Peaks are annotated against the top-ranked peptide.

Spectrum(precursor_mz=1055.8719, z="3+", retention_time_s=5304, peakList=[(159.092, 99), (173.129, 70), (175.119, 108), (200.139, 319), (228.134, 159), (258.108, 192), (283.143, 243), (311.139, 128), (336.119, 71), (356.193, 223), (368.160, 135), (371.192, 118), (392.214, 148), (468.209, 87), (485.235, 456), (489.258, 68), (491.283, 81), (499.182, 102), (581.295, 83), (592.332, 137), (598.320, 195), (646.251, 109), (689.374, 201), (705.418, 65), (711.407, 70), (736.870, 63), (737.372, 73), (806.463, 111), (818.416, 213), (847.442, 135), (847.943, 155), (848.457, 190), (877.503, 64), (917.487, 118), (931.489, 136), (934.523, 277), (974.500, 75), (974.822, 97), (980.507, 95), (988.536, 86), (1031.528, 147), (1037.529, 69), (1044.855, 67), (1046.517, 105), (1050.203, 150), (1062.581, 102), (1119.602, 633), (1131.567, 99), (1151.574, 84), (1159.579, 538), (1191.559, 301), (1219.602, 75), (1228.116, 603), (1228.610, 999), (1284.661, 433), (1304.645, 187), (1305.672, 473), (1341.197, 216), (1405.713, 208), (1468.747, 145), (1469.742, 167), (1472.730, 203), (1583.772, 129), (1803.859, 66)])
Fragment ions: 175.12 is y1 +R, 489.26 is y3 +QW, 689.37 is y5 +SI, 818.42 is y6 +E, 917.49 is y7 +V, 1031.53 is y8 +N, 1191.56 is y9 +C[Carbamidomethyl], 1304.65 is y10 +L, 1472.73 is y12 +PA, 736.87 is y12++, 1159.58 is y20++, 1228.12 is y21++ +H, 1284.66 is y22++ +L, 1341.20 is y23++ +I, 1405.71 is y24++ +E, 1469.74 is y25++ +Q, 228.13 is b2 +NL, 356.19 is b3 +Q, 485.24 is b4 +E, 598.32 is b5 +I, 711.41 is b6 +L, 848.46 is b7 +H, 847.44 is b15++, 931.49 is b17++ +PA, 1219.60 is y21-NH3++, 468.21 is b4-NH3, 581.30 is b5-NH3, 200.14 is a2, 1050.20 is prec-NH3+++, 258.11 is internal QE, 371.19 is internal LQE, 159.09 is imm(W), 737.37 is y12++ isotope, 847.94 is b15++ isotope, 1228.61 is y21++ isotope
Candidate: NLQEILHGAVRFSNNPALC[Carbamidomethyl]NVESIQWR (99%)
Mods: carbamidomethylation on C19
Elemental formula: C138H217N43O41S
Calculated mass: 3164.5938 Da
Error: +0.0 ppm
Intensity explained: 65%
From protein: Epidermal growth factor receptor (EGFR, P00533)
Protein's organism: Homo sapiens
Neutral mass: 3164.594 Da

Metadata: The sample material stems from Homo sapiens. Sample details: material: cells; genotype: wild type EGFR; extract: EGFR immunoprecipitate; method: AP-MS, Q Exactive. The proteins were cleaved with trypsin. Ion dissociation was performed by HCD.